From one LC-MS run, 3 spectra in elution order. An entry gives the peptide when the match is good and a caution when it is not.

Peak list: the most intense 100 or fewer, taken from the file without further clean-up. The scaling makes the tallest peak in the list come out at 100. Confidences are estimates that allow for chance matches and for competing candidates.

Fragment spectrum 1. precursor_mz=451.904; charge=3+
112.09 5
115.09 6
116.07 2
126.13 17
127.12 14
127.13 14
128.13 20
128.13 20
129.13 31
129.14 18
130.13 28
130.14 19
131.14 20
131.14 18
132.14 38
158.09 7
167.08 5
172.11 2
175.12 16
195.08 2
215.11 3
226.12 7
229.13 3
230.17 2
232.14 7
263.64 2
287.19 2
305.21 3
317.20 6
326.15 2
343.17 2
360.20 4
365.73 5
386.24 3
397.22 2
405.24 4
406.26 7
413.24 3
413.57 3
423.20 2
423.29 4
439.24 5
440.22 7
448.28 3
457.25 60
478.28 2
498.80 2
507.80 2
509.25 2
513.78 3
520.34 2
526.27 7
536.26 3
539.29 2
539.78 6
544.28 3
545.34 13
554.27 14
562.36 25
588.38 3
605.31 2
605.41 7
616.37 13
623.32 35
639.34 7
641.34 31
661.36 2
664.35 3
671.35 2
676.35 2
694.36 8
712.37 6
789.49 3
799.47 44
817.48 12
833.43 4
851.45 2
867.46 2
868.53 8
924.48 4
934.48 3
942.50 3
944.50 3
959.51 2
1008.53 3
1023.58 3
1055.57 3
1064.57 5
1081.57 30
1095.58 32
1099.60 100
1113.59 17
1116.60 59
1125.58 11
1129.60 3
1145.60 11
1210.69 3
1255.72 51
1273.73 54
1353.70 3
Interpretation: (tmtpro)-TRAPS(ph)PQGR
How sure: 99%
Fragment assignments:
175.12 y1+ +R
232.14 y2+ +G
360.20 y3+ +Q
457.25 y4+ +P
229.13 y4++
406.26 b1+ +(tmtpro)-T
562.36 b2+ +R
317.20 b3++ +A
365.73 b4++ +P
158.09 y1-NH3+
215.11 y2-NH3+
343.17 y3-NH3+
439.24 y4-H2O+
440.22 y4-NH3+
526.27 y5-H3PO4+
263.64 y5-H3PO4++
623.32 y6-H3PO4+
694.36 y7-H3PO4+
545.34 b2-NH3+
616.37 b3-NH3+
799.47 b5-H3PO4+
605.41 a3+
1353.70 prec+
112.09 imm. R-NH3
305.21 intact tag
126.13 tag reporter
127.12 tag reporter
127.13 tag reporter
128.13 tag reporter
128.13 tag reporter
129.13 tag reporter
129.14 tag reporter
130.13 tag reporter
130.14 tag reporter
131.14 tag reporter
131.14 tag reporter
132.14 tag reporter

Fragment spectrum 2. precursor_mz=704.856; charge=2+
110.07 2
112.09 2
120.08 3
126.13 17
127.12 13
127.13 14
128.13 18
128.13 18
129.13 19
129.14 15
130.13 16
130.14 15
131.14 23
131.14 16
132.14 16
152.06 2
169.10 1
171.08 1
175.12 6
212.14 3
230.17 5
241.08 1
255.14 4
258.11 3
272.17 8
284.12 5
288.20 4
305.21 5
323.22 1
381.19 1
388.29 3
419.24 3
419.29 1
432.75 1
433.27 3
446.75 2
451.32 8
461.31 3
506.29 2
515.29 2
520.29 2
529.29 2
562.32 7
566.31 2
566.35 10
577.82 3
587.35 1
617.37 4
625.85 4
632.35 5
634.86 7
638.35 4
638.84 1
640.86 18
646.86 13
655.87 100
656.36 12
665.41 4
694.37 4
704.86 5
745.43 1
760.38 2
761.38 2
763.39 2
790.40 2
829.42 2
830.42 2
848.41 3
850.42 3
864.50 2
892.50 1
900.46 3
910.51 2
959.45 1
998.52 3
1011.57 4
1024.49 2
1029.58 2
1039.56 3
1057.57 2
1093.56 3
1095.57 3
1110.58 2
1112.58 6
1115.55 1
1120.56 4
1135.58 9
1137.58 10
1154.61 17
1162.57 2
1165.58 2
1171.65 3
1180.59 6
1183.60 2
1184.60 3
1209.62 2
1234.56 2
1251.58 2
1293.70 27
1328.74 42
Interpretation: (tmtpro)-RSS(ph)QFFPR
How sure: 70%
Alternatives: (tmtpro)-RS(ph)SQFFPR (confidence 30%)
The peaks do not settle the modification site.
Fragment assignments under the best match:
175.12 y1+ +R
272.17 y2+ +P
419.24 y3+ +F
566.31 y4+ +F
694.37 y5+ +Q
461.31 b1+ +(tmtpro)-R
255.14 y2-NH3+
763.39 y6-H3PO4+
850.42 y7-H3PO4+
617.37 b3-H3PO4+
745.43 b4-H3PO4+
892.50 b5-H3PO4+
446.75 b5-H3PO4++
1039.56 b6-H3PO4+
520.29 b6-H3PO4++
655.87 prec-H3PO4++
704.86 prec++
112.09 imm. R-NH3
120.08 imm. F
305.21 intact tag
126.13 tag reporter
127.12 tag reporter
127.13 tag reporter
128.13 tag reporter
128.13 tag reporter
129.13 tag reporter
129.14 tag reporter
130.13 tag reporter
130.14 tag reporter
131.14 tag reporter
131.14 tag reporter
132.14 tag reporter

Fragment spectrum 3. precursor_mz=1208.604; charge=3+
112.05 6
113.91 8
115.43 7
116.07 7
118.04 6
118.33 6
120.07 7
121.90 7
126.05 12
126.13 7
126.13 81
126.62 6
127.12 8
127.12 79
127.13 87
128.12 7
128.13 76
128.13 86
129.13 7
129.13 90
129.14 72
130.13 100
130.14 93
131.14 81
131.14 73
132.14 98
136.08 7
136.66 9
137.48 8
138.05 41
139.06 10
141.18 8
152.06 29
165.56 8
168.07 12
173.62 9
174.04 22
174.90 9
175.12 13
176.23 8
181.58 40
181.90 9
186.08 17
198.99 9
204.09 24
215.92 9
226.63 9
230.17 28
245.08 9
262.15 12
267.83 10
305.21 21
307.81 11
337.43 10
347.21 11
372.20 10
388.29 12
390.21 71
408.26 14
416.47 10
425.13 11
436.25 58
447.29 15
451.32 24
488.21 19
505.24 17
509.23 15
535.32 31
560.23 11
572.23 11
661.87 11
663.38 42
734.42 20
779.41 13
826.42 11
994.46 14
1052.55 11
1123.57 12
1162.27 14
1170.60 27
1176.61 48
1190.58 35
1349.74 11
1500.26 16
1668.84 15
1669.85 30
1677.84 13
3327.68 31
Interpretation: (tmtpro)-MVQASSQSLLPPAQDRPRS(ph)PVPSAFSDQSR
How sure: 90%
Fragment assignments:
175.12 y1+ +R
262.15 y2+ +S
390.21 y3+ +Q
505.24 y4+ +D
994.46 y9+
1190.58 y11+ +PV
436.25 b1+ +(tmtpro)-M
535.32 b2+ +V
663.38 b3+ +Q
734.42 b4+ +A
1123.57 b8+
1349.74 b10+ +LL
372.20 y3-H2O+
488.21 y4-NH3+
1668.84 y15-H3PO4+
408.26 a1+
509.23 int. PPAQD
305.21 intact tag
126.13 tag reporter
126.13 tag reporter
127.12 tag reporter
127.12 tag reporter
127.13 tag reporter
128.12 tag reporter
128.13 tag reporter
128.13 tag reporter
129.13 tag reporter
129.13 tag reporter
129.14 tag reporter
130.13 tag reporter
130.14 tag reporter
131.14 tag reporter
131.14 tag reporter
132.14 tag reporter
1669.85 y15-H3PO4+ M+1

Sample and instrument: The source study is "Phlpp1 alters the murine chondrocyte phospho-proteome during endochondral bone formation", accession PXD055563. The sample comes from Mus musculus. Recorded for this sample: material: chondrocytes; extract: phosphopeptide enriched (Fe-NTA); fraction: 03. The digest was prepared with trypsin. Data were collected on Orbitrap Fusion Lumos.